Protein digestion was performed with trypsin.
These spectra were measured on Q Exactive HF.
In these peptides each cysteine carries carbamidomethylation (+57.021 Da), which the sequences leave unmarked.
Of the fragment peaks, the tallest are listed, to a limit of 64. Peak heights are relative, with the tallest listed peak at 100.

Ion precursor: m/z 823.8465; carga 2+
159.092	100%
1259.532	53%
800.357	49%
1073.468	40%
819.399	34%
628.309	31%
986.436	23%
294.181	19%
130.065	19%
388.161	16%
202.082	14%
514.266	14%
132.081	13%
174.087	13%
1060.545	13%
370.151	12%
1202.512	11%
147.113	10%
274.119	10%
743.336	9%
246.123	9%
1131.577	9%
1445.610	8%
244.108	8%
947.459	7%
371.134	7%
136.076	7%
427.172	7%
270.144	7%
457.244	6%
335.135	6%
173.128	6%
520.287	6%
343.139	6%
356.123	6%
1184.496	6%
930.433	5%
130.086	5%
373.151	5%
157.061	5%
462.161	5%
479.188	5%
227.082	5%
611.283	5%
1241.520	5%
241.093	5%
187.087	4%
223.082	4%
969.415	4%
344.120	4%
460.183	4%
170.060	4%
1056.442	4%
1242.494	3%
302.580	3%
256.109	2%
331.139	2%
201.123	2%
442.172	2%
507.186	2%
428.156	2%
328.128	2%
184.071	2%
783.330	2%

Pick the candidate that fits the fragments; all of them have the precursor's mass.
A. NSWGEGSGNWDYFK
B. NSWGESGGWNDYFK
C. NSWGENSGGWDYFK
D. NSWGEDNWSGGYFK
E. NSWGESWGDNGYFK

Best fit: E

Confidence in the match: almost certain
Peak labels: y1-NH3 at 130.086; immonium Y at 136.076; y1 at 147.113; immonium W at 159.092; a2 at 174.087; b2-H2O at 184.071; b2 at 202.082; int(WG) at 244.108; int(SW-CO) at 246.123; int(SW-H2O) at 256.109; int(SW) at 274.119; y2 at 294.181; int(SWG) at 331.139; int(NGY) at 335.135; int(GDNG) at 344.120; b3-H2O at 370.151; b3-NH3 at 371.134; int(WGE) at 373.151; b3 at 388.161; b4-H2O at 427.172; b4-NH3 at 428.156; y3 at 457.244; int(SWGE) at 460.183; y4 at 514.266; y5-NH3 at 611.283; y5 at 628.309; y6 at 743.336; y7-NH3 at 783.330; y7 at 800.357; y8-NH3 at 969.415; y8 at 986.436; y9-NH3 at 1056.442; y9 at 1073.468; y10-H2O at 1184.496; y10 at 1202.512; y11-H2O at 1241.520; y11 at 1259.532; y12 at 1445.610